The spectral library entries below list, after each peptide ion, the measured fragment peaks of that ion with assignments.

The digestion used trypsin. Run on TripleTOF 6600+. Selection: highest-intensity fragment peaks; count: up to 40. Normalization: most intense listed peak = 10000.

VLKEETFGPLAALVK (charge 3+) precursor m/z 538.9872
120.080 = 2385 immonium F
127.088 = 752
129.102 = 2676 y1-H2O
147.111 = 1128 y1
183.146 = 564
185.167 = 1703 a2
205.105 = 564
213.164 = 940 b2
244.094 = 752
275.213 = 752
282.051 = 940
284.049 = 1316
356.244 = 4119 y7(2+)
384.757 = 1689 y8(2+)
410.239 = 564
424.229 = 564 b7(2+)
430.298 = 1501 y4
456.820 = 1316
488.234 = 752 int. KEET
497.842 = 564
501.297 = 752
501.342 = 1888 y5
502.335 = 752
506.100 = 940
614.429 = 2622 y6
635.302 = 940
682.381 = 752 b6-H2O
700.392 = 2264 b6
711.477 = 7666 y7
712.471 = 564
730.369 = 564
757.417 = 752
768.499 = 10000 y8
806.409 = 564
829.455 = 1316 b7-H2O
847.448 = 2253 b7
904.482 = 2441 b8
915.571 = 940 y9
1402.794 = 1805 y13
1515.887 = 752 y14
How sure: 99%

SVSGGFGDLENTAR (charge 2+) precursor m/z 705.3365
159.116 = 5553 a2
187.064 = 1111
187.108 = 4444 b2
202.084 = 3331 int. SGG
246.160 = 2222 y2
313.152 = 2222 b4-H2O
355.197 = 1111
355.237 = 1111
366.096 = 2222
450.246 = 2222
461.250 = 3331 y4
475.205 = 2222
507.251 = 3331
517.238 = 4508 b6-H2O
560.735 = 3331
568.770 = 3331 y11(2+)
576.202 = 2222
590.291 = 2222 y5
696.834 = 4444 precursor-NH3(2+)
707.291 = 3331 b8
818.407 = 3331 y7
822.437 = 1358
850.481 = 2222
854.473 = 2222
871.487 = 3337
875.410 = 6663 y8
892.391 = 2222
918.346 = 1111
918.398 = 1111
928.518 = 2222
937.427 = 2222
1022.504 = 5553 y9
1079.508 = 7775 y10
1136.526 = 5620 y11
1205.578 = 2222 y12-H2O
1218.515 = 2222 b13-NH3
1223.563 = 10000 y12
1223.572 = 8888
1409.670 = 10000 precursor
1642.856 = 7406
How sure: 99%